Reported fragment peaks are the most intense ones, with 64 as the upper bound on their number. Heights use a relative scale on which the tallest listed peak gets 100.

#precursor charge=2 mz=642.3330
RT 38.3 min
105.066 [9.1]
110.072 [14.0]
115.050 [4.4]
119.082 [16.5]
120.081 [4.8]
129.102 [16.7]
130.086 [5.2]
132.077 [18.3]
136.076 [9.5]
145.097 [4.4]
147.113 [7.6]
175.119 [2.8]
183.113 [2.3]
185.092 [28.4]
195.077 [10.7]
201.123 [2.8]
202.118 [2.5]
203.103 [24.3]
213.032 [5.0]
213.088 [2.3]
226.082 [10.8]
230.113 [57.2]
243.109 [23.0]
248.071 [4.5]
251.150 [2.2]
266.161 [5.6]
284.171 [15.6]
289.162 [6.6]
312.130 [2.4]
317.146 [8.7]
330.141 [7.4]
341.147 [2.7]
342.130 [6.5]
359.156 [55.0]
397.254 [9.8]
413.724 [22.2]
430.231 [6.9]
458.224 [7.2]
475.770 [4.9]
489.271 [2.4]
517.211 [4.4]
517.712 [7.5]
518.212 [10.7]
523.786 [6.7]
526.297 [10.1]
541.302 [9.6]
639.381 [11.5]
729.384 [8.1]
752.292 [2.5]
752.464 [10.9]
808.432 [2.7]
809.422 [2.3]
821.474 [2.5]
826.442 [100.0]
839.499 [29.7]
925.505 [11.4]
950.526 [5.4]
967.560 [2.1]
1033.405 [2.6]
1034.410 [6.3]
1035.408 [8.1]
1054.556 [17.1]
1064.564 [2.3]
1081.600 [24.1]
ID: TQEVPPLTENR
Reliability: 0.99
Modifications: none
Chemical formula: C54H90N16O20
Theoretical neutral mass: 1282.6517 Da
Matched intensity: 42%
Backbone bonds with an ion: 6 of 10
Protein's organism: Felis catus
Measured neutral mass: 1282.651 Da
Residues the ladder does not order: T1-Q2, P6-E9
Explained peaks: 175.119 [y(1)], 202.118 [a(2)], 213.088 [b(2)-NH3], 230.113 [b(2)], 289.162 [y(2)], 341.147 [b(3)-H2O], 342.130 [b(3)-NH3], 359.156 [b(3)], 413.724 [y(7)^2], 430.231 [a(4)], 458.224 [b(4)], 729.384 [y(6)], 808.432 [y(7)-H2O], 809.422 [y(7)-NH3], 826.442 [y(7)], 925.505 [y(8)], 1054.556 [y(9)]

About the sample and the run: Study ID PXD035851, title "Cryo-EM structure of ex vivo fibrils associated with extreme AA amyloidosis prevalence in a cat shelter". The sample was sourced from Felis catus. Recorded for this sample: strain: domestic short hair; material: kidney; health: AA amyloidosis with renal failure; setting: animal shelter. Enzymatic digestion was performed using trypsin. Mass spectrometer Q Exactive, fragmentation HCD.